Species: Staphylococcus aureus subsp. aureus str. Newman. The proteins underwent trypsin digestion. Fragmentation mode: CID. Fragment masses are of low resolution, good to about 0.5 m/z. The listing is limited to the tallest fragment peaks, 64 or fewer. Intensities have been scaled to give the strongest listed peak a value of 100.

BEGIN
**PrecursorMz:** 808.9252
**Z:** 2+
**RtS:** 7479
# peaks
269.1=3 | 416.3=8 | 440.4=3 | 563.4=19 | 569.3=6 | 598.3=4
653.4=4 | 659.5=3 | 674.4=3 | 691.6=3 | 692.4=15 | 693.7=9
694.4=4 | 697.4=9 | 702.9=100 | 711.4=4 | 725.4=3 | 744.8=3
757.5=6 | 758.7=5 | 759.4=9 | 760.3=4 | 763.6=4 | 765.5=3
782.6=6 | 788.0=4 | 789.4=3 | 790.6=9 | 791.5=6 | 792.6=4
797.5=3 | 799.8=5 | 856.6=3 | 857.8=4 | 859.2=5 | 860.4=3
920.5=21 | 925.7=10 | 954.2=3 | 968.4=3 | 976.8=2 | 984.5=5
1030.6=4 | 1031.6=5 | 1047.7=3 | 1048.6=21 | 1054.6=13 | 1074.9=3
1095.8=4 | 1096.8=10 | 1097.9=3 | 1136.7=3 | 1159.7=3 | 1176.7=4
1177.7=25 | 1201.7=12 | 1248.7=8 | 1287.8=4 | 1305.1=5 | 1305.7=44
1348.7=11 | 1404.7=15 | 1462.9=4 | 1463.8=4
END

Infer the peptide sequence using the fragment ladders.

The uncharged mass of the precursor at m/z 808.9252 (2+) is 1615.836 Da.

Reading from the C-terminal end, the y series starts at water plus a proton (19.018):
y2 269.1: +250.1 = a gap consistent with H + L/I, or S + Y
y3 416.3: +147.2 = F
y4 563.4: +147.1 = F
y5 692.4: +129.0 = E
y7 920.5: +228.1 = a gap consistent with D + L/I, or E + V, or M + P, or N + N
y8 1048.6: +128.1 = K/Q
y9 1177.7: +129.1 = E
y10 1248.7: +71.0 = A
y11 1305.7: +57.0 = G
y12 1404.7: +99.0 = V
Difference between MH+ and the last y ion: 212.1 = a gap consistent with D + P, or L/I + V

b ladder, read from the N-terminal end, beginning with a proton (1.007):
b ion 440.4: +439.4 = a gap, left open
b ion 569.3: +128.9 = E
b ion 697.4: +128.1 = K/Q
b ion 925.7: +228.3 = a gap consistent with D + L/I, or E + V, or M + P, or N + N
b ion 1054.6: +128.9 = E
b ion 1201.7: +147.1 = F
b ion 1348.7: +147.0 = F
b ion 1462.9: +114.2 = N
Delta mass, final b ion to full peptide (MH+ minus water): 135.9 = a gap, left open

Combined: [gap 212.1]VGAE(K/Q)[gap 228.3]EFFN[gap 135.9]. These steps give only the mass of each gap.

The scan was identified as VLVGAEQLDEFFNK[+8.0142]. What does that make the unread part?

VL weighs 212.152, for the gap of 212.1.
LD weighs 228.111, for the gap of 228.3.
K[+8.0142] weighs 136.109, for the gap of 135.9.
Calculated mass 1615.834 Da; observed 1615.836 Da.

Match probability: 0.99
Fragment matches: 269.1 (y2), 416.3 (y3), 440.4 (b5), 563.4 (y4), 569.3 (b6), 653.4 (y11(2+)), 674.4 (y5-18), 692.4 (y5), 697.4 (b7), 702.9 (y12(2+)), 759.4 (y13(2+)), 782.6 (a8), 789.4 (y6-18), 920.5 (y7), 925.7 (b9), 1030.6 (y8-18), 1031.6 (y8-17), 1048.6 (y8), 1054.6 (b10), 1159.7 (y9-18), 1177.7 (y9), 1201.7 (b11), 1248.7 (y10), 1305.7 (y11), 1348.7 (b12), 1404.7 (y12), 1462.9 (b13), 1463.8 (b13+i)